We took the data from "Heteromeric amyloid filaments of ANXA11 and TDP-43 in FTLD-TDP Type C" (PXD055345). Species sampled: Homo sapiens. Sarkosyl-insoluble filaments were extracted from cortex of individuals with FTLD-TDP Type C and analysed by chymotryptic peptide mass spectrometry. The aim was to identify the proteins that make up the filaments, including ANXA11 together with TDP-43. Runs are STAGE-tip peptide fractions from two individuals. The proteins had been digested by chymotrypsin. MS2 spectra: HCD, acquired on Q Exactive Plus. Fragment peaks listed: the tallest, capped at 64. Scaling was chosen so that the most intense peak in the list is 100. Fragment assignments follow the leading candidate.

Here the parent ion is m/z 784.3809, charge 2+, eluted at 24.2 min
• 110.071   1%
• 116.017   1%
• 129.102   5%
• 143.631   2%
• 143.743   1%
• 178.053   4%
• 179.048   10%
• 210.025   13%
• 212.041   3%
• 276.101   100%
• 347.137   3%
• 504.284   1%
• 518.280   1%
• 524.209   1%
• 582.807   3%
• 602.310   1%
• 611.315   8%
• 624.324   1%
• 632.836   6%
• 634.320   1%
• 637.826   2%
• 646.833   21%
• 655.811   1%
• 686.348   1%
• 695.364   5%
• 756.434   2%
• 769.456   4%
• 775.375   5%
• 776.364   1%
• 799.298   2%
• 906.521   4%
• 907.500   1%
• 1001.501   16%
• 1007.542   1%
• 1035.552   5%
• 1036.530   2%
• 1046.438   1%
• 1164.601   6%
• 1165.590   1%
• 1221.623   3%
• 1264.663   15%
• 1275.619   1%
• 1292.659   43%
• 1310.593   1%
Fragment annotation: 110.071 immonium H | 179.048 y1 | 276.101 y2 | 347.137 y3 | 518.280 b8^2 | 582.807 b9^2 | 602.310 b10-H2O^2 | 611.315 b10^2 | 637.826 b11-H2O^2 | 646.833 b11^2 | 655.811 y11^2 | 686.348 b12-H2O^2 | 695.364 b12^2 | 769.456 b6 | 775.375 precursor-H2O^2 | 799.298 y7 | 906.521 b7 | 1035.552 b8 | 1164.601 b9 | 1221.623 b10 | 1264.663 a11 | 1292.659 b11
Peptide: KEIRLEHEEGAPC(+57.02) 0.99
PTMs: carbamidomethylation on C13
Chemical formula: C65H106N20O23S
Calculated monoisotopic mass: 1566.7460 Da
Mass error: +0.8 ppm
Explained intensity: 78%
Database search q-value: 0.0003
Observed mass: 1566.747 Da